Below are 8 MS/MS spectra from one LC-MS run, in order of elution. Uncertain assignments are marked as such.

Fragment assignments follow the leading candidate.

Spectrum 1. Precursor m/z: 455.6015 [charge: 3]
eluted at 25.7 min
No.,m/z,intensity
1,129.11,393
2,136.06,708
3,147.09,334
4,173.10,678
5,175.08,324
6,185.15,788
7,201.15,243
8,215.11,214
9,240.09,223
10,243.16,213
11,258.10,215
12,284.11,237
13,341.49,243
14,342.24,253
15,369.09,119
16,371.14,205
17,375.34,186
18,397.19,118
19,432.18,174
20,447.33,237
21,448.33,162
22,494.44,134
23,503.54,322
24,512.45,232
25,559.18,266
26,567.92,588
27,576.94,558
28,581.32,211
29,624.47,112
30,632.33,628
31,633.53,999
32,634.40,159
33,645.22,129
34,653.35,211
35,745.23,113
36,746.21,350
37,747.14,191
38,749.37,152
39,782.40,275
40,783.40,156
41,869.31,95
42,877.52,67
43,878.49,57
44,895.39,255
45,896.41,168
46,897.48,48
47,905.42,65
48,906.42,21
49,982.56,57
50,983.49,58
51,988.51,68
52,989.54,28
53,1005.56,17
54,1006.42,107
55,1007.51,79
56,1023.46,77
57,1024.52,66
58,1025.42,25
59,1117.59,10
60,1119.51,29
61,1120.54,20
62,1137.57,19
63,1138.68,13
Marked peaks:
| m/z | ion |
|---|---|
| 147.09 | y1 |
| 284.11 | y2 |
| 397.19 | y3 |
| 653.35 | y5 |
| 782.40 | y6 |
| 895.39 | y7 |
| 1023.46 | y8 |
| 512.45 | y8^2+ |
| 576.94 | y9^2+ |
| 633.53 | y10^2+ |
| 342.24 | b3 |
| 129.11 | y1-H2O |
| 877.52 | y7-H2O |
| 1005.56 | y8-H2O |
| 567.92 | y9-H2O^2+ |
| 624.47 | y10-H2O^2+ |
| 185.15 | a2 |
| 783.40 | y6 M+1 |
| 896.41 | y7 M+1 |
Assignment: VLEQIEKQLHK - 99%
Mods: none | Chemical formula: C61H105N17O18 | Error: +0.2 ppm

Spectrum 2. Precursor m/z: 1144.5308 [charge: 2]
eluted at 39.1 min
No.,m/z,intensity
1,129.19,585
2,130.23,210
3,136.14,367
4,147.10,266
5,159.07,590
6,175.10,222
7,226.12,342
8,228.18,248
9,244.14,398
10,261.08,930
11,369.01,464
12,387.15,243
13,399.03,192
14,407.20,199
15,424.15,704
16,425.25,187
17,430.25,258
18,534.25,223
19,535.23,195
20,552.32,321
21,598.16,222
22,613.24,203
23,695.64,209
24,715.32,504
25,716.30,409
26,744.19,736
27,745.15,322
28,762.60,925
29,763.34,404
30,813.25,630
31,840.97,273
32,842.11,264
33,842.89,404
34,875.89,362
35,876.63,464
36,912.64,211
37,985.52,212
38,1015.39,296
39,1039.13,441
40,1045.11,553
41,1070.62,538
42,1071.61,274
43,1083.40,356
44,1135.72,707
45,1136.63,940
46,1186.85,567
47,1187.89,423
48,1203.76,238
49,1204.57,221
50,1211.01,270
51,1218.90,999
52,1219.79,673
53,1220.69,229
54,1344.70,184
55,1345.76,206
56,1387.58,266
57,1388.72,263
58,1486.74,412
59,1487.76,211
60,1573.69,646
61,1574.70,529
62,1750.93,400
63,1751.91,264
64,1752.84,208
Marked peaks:
| m/z | ion |
|---|---|
| 147.10 | y1 |
| 261.08 | y2 |
| 424.15 | y3 |
| 552.32 | y4 |
| 715.32 | y5 |
| 1015.39 | y8 |
| 387.15 | b3 |
| 1573.69 | b15 |
| 129.19 | y1-H2O |
| 407.20 | y3-NH3 |
| 534.25 | y4-H2O |
| 369.01 | b3-H2O |
| 598.16 | b6-H2O |
| 430.25 | a4 |
| 1387.58 | y11 or b13 |
| 1135.72 | parent-H2O^2+ |
| 136.14 | immonium Y |
| 159.07 | immonium W |
| 425.25 | y3 M+1 |
| 1574.70 | b15 M+1 |
Assignment: VTWAASLGDRSENADYQYNK - 90%
Mods: none | Chemical formula: C99H146N28O35 | Error: -1.5 ppm

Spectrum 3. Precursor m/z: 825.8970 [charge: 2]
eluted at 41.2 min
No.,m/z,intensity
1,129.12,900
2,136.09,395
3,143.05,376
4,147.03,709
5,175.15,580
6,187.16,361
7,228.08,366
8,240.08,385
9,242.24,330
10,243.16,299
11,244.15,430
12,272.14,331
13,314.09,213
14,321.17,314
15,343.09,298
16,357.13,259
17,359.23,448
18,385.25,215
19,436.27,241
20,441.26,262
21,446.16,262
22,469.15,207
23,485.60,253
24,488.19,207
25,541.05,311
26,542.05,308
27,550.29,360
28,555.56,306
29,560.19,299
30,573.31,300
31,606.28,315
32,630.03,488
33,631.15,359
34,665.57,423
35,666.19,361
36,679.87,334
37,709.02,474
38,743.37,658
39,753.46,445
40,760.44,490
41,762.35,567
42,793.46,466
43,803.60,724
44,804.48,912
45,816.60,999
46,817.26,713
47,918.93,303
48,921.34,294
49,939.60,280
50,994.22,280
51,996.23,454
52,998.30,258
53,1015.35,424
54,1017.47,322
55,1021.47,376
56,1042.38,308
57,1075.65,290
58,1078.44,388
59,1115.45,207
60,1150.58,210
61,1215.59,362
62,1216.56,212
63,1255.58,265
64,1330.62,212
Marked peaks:
| m/z | ion |
|---|---|
| 147.03 | y1 |
| 321.17 | y3 |
| 436.27 | y4 |
| 573.31 | y5 |
| 743.37 | b6 |
| 1021.47 | b8 |
| 1078.44 | b9 |
| 1215.59 | b10 |
| 1330.62 | b11 |
| 441.26 | b4-NH3 |
| 242.24 | a2 |
| 129.12 | a1 or y1-H2O |
| 816.60 | parent-H2O^2+ |
| 1216.56 | b10 M+1 |
Assignment: RLGMVWFMGHDSSK - 99%
Mods: none | Chemical formula: C73H111N21O19S2 | Error: -0.7 ppm

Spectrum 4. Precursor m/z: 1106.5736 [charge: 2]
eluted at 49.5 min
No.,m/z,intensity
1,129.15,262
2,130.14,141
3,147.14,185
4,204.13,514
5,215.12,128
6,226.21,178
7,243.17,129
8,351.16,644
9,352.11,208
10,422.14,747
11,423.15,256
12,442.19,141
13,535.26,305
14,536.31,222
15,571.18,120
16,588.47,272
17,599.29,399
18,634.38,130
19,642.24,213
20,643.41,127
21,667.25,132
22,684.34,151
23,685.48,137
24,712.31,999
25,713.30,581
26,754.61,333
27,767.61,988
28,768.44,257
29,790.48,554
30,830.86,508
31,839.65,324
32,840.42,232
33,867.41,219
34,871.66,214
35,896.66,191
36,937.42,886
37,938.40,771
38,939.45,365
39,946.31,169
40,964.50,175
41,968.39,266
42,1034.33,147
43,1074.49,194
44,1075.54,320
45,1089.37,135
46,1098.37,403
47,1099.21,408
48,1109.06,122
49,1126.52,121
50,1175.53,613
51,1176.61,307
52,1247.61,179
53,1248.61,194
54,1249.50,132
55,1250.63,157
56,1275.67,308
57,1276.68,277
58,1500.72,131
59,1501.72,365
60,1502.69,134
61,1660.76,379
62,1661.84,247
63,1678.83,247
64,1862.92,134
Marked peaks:
| m/z | ion |
|---|---|
| 147.14 | y1 |
| 204.13 | y2 |
| 351.16 | y3 |
| 422.14 | y4 |
| 535.26 | y5 |
| 634.38 | y6 |
| 1275.67 | y12 |
| 1500.72 | y15 |
| 964.50 | y19^2+ |
| 599.29 | b5 |
| 712.31 | b6 |
| 937.42 | b9 |
| 754.61 | b14^2+ |
| 839.65 | b16^2+ |
| 1074.49 | y10-NH3 |
| 1660.76 | b16-NH3 |
| 442.19 | a4 |
| 571.18 | a5 |
| 684.34 | a6 |
| 129.15 | a1 or y1-H2O |
| 1098.37 | parent-NH3^2+ |
| 352.11 | y3 M+1 |
| 423.15 | y4 M+1 |
| 713.30 | b6 M+1 |
| 1276.68 | y12 M+1 |
| 1661.84 | b16-NH3 M+1 |
Assignment: RQANELPGAPSQEEAVIAFGK - 99%
Mods: none | Chemical formula: C96H154N28O32 | Error: +1.9 ppm

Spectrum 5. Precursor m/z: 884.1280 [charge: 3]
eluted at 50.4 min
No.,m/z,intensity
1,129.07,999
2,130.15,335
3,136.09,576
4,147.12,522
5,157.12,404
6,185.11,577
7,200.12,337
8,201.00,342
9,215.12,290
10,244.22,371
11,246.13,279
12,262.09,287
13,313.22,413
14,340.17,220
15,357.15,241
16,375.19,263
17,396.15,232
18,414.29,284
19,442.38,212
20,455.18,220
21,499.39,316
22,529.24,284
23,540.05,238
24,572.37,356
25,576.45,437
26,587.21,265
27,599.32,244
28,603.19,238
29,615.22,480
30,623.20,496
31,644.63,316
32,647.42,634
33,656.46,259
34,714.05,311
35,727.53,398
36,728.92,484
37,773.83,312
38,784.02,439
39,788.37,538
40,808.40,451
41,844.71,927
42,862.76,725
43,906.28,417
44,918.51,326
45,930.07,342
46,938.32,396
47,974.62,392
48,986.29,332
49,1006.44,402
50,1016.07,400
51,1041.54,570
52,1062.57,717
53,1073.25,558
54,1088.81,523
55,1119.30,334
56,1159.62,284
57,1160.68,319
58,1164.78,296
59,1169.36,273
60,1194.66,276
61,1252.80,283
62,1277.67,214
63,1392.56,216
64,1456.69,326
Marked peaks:
| m/z | ion |
|---|---|
| 147.12 | y1 |
| 576.45 | y5 |
| 788.37 | y7 |
| 587.21 | y10^2+ |
| 1456.69 | y13 |
| 728.92 | y13^2+ |
| 529.24 | y14^3+ |
| 1006.44 | y18^2+ |
| 1062.57 | y19^2+ |
| 1119.30 | y20^2+ |
| 1169.36 | y21^2+ |
| 185.11 | b2 |
| 313.22 | b3 |
| 414.29 | b4 |
| 1194.66 | b11 |
| 1252.80 | b23^2+ |
| 129.07 | y1-H2O |
| 396.15 | b4-H2O |
| 157.12 | a2 |
Assignment: IAQTLLNLAKQPDAM[+15.9949]THPDGMQIK - 99%
Mods: oxidation on M15 | Chemical formula: C114H192N32O36S2 | Error: +0.1 ppm

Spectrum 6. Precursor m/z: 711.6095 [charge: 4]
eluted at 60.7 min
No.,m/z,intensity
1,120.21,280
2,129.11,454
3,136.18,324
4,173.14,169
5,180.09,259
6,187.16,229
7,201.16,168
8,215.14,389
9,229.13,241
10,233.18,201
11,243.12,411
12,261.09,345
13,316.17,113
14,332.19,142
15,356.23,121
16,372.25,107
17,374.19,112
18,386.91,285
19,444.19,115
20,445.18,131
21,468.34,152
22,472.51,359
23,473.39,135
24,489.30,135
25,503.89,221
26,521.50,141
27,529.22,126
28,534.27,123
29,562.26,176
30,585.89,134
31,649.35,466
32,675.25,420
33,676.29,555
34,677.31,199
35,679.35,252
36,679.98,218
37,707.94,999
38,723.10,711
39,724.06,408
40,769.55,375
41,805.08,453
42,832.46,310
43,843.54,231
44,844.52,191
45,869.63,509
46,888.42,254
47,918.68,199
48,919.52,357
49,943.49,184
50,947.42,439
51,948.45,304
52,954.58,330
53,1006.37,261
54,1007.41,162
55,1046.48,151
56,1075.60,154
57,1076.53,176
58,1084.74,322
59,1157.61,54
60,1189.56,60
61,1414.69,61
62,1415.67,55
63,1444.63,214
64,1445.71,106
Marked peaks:
| m/z | ion |
|---|---|
| 374.19 | y3 |
| 805.08 | y15^2+ |
| 954.58 | y18^2+ |
| 243.12 | b3 |
| 356.23 | b4 |
| 1084.74 | b21^2+ |
| 215.14 | a3 |
| 675.25 | y6 or b13^2+ |
| 136.18 | immonium Y |
Assignment: NGAIKSDSYDAINGSQLYAISDSVAKR - 80% / anything else - 20%

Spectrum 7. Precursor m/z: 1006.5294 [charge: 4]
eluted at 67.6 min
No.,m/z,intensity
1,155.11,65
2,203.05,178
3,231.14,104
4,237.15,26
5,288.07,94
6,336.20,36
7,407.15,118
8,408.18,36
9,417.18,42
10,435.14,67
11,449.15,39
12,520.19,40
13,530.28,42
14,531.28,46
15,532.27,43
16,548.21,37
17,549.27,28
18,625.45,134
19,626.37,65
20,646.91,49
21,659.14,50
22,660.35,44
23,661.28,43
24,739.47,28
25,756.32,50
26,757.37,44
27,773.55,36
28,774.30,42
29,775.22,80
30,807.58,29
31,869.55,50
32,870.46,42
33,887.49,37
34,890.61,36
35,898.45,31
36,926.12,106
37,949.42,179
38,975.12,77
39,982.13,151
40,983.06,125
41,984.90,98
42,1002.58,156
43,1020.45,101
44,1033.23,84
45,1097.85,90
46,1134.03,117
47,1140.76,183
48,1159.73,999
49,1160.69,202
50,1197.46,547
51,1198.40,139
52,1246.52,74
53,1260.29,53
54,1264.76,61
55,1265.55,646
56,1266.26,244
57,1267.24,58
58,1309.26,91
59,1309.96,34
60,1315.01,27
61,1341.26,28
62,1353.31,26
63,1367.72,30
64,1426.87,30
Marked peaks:
| m/z | ion |
|---|---|
| 625.45 | y5 |
| 1265.55 | y11 |
| 890.61 | y15^2+ |
| 926.12 | y16^2+ |
| 1033.23 | y18^2+ |
| 1097.85 | y19^2+ |
| 775.22 | y20^3+ |
| 1367.72 | y24^2+ |
| 1159.73 | y32^3+ |
| 1197.46 | y33^3+ |
| 231.14 | b2 |
| 288.07 | b3 |
| 435.14 | b4 |
| 548.21 | b5 |
| 417.18 | b4-H2O |
| 530.28 | b5-H2O |
| 203.05 | a2 |
| 407.15 | a4 |
| 1020.45 | y27^3+ or b20-H2O^2+ |
| 626.37 | y5 M+1 |
Assignment: VMGFIGGTSDRPAPISDKEVDAIMNRLQQVGDKPRPK - 90%
Mods: none | Chemical formula: C173H288N52O54S2 | Error: +1.4 ppm

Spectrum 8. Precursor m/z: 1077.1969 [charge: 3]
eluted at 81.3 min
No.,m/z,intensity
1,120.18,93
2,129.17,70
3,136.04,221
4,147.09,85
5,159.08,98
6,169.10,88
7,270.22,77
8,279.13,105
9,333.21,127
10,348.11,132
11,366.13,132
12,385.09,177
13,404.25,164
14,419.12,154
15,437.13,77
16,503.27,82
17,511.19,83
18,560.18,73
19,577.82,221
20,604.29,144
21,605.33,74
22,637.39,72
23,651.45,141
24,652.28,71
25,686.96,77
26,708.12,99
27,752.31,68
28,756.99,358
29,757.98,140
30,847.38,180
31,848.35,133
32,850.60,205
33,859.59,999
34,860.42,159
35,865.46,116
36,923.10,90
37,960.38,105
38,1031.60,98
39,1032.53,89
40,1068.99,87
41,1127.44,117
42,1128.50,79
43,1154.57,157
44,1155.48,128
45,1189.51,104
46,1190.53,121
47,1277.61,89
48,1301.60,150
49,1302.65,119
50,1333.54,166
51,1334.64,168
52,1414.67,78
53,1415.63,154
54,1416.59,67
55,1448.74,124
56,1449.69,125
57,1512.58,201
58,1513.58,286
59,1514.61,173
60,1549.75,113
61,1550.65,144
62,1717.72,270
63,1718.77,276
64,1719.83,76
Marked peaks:
| m/z | ion |
|---|---|
| 147.09 | y1 |
| 1415.63 | y12 |
| 1512.58 | y13 |
| 756.99 | y13^2+ |
| 511.19 | b5 |
| 752.31 | b7 |
| 865.46 | b8 |
| 1154.57 | b11 |
| 577.82 | b11^2+ |
| 1301.60 | b12 |
| 651.45 | b12^2+ |
| 1414.67 | b13 |
| 1513.58 | b14 |
| 1717.72 | b16 |
| 859.59 | b16^2+ |
| 129.17 | y1-H2O |
| 847.38 | b8-H2O |
| 708.12 | b13^2+ or y12^2+ |
| 850.60 | b16-H2O^2+ or y15-NH3^2+ |
| 120.18 | immonium F |
| 1155.48 | b11 M+1 |
| 1302.65 | b12 M+1 |
| 1416.59 | y12 M+1 |
| 1514.61 | b14 M+1 |
| 1718.77 | b16 M+1 |
Assignment: AARPDIQISSDFIVGFPGETTEDFEKTMK - 90%
Mods: none | Chemical formula: C143H221N35O48S | Error: +1.2 ppm

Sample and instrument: Protein digestion was performed with trypsin. These are HCD spectra acquired on Orbitrap Fusion. Fragment tolerance: 0.5 m/z.